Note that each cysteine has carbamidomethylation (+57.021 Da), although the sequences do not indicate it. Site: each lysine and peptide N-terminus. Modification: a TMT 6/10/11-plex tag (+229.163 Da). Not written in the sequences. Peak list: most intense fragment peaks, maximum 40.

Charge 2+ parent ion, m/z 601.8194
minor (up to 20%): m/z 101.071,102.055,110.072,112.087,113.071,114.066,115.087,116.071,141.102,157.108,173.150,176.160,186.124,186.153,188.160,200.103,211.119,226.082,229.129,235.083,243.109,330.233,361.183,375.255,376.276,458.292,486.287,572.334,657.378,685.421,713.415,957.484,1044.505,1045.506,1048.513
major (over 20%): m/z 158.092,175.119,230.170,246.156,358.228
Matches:
* QQNLEDAR [very strong]
PTMs: only the fixed ones | Molecular formula: C46[13C]4H84N15[15N]O18 | Bond coverage: 6 of 7 | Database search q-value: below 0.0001 | Species: Drosophila melanogaster
Matched peaks: 101.071 -> imm. Q, 102.055 -> imm. E, 112.087 -> imm. R-17, 157.108 -> y1-18, 158.092 -> y1-17, 175.119 -> y1, 229.129 -> y2-17, 230.170 -> tag ion, 243.109 -> internal QN, 246.156 -> y2, 330.233 -> a1, 358.228 -> b1, 361.183 -> y3, 458.292 -> a2, 486.287 -> b2, 572.334 -> a3, 685.421 -> a4, 713.415 -> b4, 957.484 -> b6

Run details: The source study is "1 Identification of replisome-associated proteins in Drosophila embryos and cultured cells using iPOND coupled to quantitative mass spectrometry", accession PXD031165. The biological material was derived from Drosophila melanogaster. Sample conditions: material: whole embryos; time: 3-5 h after egg laying (post-MZT); extract: iPOND streptavidin pull-down of EdU-labelled nascent chromatin; multiplexed conditions: EdU pulse and thymidine chase replicates. The proteins underwent trypsin digestion. How were the ions fragmented? By HCD.